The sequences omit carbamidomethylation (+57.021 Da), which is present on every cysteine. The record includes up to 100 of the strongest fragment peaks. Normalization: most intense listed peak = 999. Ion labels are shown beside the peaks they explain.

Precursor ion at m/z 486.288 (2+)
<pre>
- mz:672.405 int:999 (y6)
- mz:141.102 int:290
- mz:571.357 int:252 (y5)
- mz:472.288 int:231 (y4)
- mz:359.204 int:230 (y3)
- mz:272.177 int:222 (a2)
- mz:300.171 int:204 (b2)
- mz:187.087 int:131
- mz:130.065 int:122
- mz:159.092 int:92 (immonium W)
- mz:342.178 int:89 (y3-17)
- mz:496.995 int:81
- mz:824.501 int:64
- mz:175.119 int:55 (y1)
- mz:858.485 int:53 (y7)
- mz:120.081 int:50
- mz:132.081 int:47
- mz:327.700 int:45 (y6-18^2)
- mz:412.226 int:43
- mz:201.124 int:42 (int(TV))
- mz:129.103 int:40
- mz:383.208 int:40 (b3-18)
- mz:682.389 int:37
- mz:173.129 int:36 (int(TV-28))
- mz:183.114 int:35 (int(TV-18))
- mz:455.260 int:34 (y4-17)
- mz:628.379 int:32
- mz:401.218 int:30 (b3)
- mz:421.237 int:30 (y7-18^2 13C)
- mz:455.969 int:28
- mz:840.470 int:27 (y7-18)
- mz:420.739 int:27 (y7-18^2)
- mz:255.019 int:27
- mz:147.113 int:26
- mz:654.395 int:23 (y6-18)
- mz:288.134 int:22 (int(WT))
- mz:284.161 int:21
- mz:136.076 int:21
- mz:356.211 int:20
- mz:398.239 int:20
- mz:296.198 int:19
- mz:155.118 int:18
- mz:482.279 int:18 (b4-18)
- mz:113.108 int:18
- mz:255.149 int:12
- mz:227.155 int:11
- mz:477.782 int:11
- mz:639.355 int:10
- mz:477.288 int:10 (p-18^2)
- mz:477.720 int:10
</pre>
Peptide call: LWTVLPSR
Est. probability: 0.99
Mods: none
Elemental formula: C46H74N12O11
Monoisotopic mass: 970.5600 Da
Bonds covered: 6 of 7
From protein: UDP-GalNAc:beta-1,3-N-acetylgalactosaminyltransferase 1 (B3GALNT1, O75752)
Position in protein: 5-12
Taxon: Homo sapiens
Precursor neutral mass: 970.561 Da
Residues whose order the peaks leave open: P6-S7

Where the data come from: The sample originates from Homo sapiens. Peptide fragmentation: HCD.